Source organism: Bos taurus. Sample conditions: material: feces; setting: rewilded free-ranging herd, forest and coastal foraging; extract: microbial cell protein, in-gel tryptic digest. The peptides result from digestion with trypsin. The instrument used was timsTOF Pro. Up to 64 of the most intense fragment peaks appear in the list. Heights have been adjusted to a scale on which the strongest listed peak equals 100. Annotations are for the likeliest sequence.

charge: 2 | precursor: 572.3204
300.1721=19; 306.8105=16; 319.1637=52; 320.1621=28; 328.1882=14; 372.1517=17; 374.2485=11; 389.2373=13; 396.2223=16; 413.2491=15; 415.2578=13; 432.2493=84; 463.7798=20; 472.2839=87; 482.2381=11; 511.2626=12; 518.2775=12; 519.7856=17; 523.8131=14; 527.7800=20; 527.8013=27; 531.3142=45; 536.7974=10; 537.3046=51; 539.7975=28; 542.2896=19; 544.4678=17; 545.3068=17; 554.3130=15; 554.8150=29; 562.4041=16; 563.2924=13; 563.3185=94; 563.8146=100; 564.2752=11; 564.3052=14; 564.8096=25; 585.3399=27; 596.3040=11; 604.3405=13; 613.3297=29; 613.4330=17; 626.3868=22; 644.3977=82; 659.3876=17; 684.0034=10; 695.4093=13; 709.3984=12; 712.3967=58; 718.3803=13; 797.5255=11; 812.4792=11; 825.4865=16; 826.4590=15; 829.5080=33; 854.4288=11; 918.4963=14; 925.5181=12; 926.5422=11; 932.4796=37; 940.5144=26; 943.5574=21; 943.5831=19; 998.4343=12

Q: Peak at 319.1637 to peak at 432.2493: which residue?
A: Difference 113.0856, in line with leucine or isoleucine (L/I) (residue mass 113.0841).

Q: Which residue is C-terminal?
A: Lysine, K.

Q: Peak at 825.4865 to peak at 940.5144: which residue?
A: Observed 115.0279, residue mass 115.0269, matched to asparagine (N) with deamidation.

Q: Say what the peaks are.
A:
- y3, 319.16
- internal-VIN[Deamidated], 328.19
- b4, 372.15
- b8++, 413.25
- y8++, 415.26
- y4, 432.25
- y9++, 472.28
- b5-H2O, 482.24
- y10-H2O++, 527.80
- y5, 531.31
- y10++, 536.80
- precursor-H2O++, 563.32
- precursor-NH3++, 563.81
- a6, 585.34
- b6-NH3, 596.30
- b6, 613.33
- y6, 644.40
- b7, 712.40
- y8-NH3, 812.48
- b8, 825.49
- y8, 829.51
- y9-NH3, 926.54
- b9, 940.51
- y9, 943.56

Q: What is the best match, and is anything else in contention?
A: AENGKLVIN[Deamidated]GK
Probability: 95%

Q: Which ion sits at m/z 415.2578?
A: The peak at m/z 415.2578 is the ion y8++, which here means the last 8 residues (GKLVINGK), charge 2+.

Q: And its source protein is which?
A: Glyceraldehyde-3-phosphate dehydrogenase (GAPDH, P10096), residues 60 to 70 (shared; other genes: 4).

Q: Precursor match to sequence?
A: That is an error of -2.9 ppm, since the calculated m/z is 572.3220.